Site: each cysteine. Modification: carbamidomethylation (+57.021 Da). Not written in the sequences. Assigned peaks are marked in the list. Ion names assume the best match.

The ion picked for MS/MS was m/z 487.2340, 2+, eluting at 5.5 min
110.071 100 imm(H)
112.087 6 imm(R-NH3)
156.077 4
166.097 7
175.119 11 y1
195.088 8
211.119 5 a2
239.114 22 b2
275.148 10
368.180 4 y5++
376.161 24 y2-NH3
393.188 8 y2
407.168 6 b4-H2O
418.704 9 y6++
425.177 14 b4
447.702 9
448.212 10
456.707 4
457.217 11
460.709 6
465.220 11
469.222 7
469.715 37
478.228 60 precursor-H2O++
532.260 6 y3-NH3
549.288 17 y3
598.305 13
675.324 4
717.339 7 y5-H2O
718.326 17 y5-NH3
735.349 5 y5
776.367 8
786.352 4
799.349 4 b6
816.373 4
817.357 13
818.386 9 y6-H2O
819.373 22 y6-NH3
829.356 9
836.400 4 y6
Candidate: HTADRW[Dioxidation]R, probability 90%
Modifications: dioxidation on W6
Elemental formula: C40H60N16O13
Precursor error: +0.9 ppm
Matched intensity: 67%
Cleavages seen: 5 of 6
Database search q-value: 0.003
Protein's organism: Homo sapiens
Neutral mass: 972.453 Da
Order not fixed by the main ion series: A3-D4

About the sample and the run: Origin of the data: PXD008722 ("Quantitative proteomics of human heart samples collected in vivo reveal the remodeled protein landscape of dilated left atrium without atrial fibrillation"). The sample was sourced from Homo sapiens. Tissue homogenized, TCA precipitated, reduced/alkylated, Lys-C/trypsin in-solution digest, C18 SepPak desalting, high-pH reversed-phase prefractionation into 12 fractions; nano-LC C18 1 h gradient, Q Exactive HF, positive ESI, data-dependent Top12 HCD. Conditions of this sample: material: right atrium biopsy; clinical group: mitral valve regurgitation; fraction: 7. enzyme=trypsin. Acquired with HCD fragmentation.